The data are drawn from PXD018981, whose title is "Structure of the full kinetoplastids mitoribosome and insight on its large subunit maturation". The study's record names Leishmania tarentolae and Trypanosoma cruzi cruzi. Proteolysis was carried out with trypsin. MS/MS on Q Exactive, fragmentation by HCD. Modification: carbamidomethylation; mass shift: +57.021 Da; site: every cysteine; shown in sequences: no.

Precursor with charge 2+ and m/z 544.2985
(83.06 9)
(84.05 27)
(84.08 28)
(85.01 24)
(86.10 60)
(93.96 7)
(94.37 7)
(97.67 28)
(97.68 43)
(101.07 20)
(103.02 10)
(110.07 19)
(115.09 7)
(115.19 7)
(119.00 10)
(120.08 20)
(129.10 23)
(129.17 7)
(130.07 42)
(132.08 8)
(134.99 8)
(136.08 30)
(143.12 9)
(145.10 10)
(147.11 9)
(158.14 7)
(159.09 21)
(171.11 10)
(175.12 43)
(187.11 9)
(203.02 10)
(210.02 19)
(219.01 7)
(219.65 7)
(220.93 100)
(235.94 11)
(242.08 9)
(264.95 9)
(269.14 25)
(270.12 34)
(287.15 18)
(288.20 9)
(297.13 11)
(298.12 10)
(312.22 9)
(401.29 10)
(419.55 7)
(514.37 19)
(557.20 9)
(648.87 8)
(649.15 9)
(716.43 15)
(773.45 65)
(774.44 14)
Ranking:
- QWGSDLLLR	very strong, 99%
Theoretical neutral mass: 1086.5822 Da | Share of listed intensity explained: 33% | From protein: Uncharacterized protein (LtaPh_3331300, A0A640KRN7) | Protein positions: 18-26 | Measured neutral mass: 1086.582 Da
Interpreted peaks:
m/z 84.05: imm(Q-NH3)
m/z 86.10: imm(L/I)
m/z 101.07: a1
m/z 159.09: imm(W)
m/z 175.12: y1
m/z 287.15: a2
m/z 288.20: y2
m/z 297.13: b2-H2O
m/z 298.12: b2-NH3
m/z 401.29: y3
m/z 514.37: y4
m/z 557.20: b5-NH3
m/z 716.43: y6
m/z 773.45: y7